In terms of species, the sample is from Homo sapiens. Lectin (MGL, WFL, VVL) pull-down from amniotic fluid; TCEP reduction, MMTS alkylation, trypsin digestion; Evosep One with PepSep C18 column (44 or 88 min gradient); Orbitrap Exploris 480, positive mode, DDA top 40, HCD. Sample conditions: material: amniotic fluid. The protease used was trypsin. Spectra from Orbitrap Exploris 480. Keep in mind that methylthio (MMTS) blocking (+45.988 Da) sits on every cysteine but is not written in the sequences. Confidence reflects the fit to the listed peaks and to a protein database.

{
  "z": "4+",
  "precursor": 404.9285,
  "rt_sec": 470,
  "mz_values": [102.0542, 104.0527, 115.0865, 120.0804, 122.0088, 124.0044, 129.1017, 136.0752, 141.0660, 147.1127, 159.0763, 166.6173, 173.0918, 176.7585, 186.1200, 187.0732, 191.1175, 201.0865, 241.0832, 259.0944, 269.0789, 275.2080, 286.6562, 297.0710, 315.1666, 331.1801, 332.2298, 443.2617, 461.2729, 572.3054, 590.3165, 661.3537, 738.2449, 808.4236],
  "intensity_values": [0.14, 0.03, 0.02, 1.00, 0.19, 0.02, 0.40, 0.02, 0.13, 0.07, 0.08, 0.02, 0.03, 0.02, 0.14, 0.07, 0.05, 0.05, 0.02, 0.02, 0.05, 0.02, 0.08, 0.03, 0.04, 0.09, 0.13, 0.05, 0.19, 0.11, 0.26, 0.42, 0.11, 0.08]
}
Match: ADDKETCFAEEGKK
Chance of being right: 99%
Elemental formula: C66H105N17O26S2 | Matched intensity: 83% | Bonds covered: 8 of 13 | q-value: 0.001 | Species: Homo sapiens | Residues whose order the peaks leave open: A1-D2, D3-C7
Explained peaks:
ion	m/z
y1	147.1127
y2	275.2080
y3	332.2298
y3++	166.6173
y4	461.2729
y5	590.3165
y6	661.3537
y6++	331.1801
y7	808.4236
b2	187.0732
y1-H2O	129.1017
y4-H2O	443.2617
y5-H2O	572.3054
y5-H2O++	286.6562
a2	159.0763
int(AE-CO)	173.0918
int(AE)	201.0865
int(EE-H2O)	241.0832
int(EE)	259.0944
int(CF-CO)	269.0789
int(CF)	297.0710
int(EGK)	315.1666
imm. E	102.0542
imm. F	120.0804